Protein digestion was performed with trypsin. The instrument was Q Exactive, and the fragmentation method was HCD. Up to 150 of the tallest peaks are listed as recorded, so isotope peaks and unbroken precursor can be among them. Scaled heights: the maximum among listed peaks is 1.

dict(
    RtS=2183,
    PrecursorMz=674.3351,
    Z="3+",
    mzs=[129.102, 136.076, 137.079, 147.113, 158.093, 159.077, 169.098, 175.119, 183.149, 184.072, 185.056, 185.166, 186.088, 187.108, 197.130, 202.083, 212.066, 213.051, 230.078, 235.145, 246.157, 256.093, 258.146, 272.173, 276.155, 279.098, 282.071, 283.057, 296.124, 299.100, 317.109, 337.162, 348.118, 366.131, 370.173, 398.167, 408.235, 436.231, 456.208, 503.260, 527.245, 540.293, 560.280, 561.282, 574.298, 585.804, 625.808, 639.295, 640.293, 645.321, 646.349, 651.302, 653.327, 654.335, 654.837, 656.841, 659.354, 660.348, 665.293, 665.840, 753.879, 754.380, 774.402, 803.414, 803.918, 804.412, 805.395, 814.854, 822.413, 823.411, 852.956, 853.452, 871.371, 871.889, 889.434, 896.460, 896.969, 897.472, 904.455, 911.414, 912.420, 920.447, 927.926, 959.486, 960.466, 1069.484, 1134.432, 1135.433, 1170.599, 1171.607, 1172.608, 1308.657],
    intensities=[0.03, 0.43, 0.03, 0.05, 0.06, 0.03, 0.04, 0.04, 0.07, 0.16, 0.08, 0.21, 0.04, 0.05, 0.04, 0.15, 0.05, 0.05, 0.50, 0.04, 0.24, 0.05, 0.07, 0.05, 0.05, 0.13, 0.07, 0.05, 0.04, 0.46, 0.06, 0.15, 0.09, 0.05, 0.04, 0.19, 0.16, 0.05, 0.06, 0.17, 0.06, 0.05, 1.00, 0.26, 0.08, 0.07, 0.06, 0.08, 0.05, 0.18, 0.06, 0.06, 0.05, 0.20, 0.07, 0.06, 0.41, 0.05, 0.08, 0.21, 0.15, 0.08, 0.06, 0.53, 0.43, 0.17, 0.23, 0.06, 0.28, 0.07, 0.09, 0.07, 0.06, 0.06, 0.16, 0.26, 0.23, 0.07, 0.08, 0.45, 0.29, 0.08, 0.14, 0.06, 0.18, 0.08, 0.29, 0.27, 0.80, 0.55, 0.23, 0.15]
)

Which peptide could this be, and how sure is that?
NDSVVAQHPIADQQEIEK
Confidence: 99%

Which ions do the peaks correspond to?
129.102 = y1-H2O, 147.113 = y1, 202.083 = a2, 212.066 = b2-H2O, 213.051 = b2-NH3, 230.078 = b2, 258.146 = y2-H2O, 276.155 = y2, 299.100 = b3-H2O, 317.109 = b3, 337.162 = internal-AQH, 398.167 = b4-H2O, 436.231 = internal-VAQH, 585.804 = y10++, 645.321 = y11-H2O++, 646.349 = y5, 653.327 = internal-PIADQQ, 654.335 = y11++, 654.837 = y11++ iso1, 753.879 = y13++, 754.380 = y13++ iso1, 774.402 = y6, 803.414 = y14++, 803.918 = y14++ iso1, 804.412 = y14++ iso2, 852.956 = y15++, 853.452 = y15++ iso1, 889.434 = y7, 896.460 = y16++, 960.466 = y8, 1170.599 = y10, 1171.607 = y10 iso1, 1172.608 = y10 iso2

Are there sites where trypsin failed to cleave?
Count: 0.

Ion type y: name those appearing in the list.
y1, y2, y5, y6, y7, y8, y10, y11, y13, y14, y15 and y16.

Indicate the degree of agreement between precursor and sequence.
Theoretical m/z = 674.3360, thus error = -1.3 ppm.

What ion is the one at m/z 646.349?
m/z 646.349 = y5; the last 5 residues (QEIEK), charge 1+.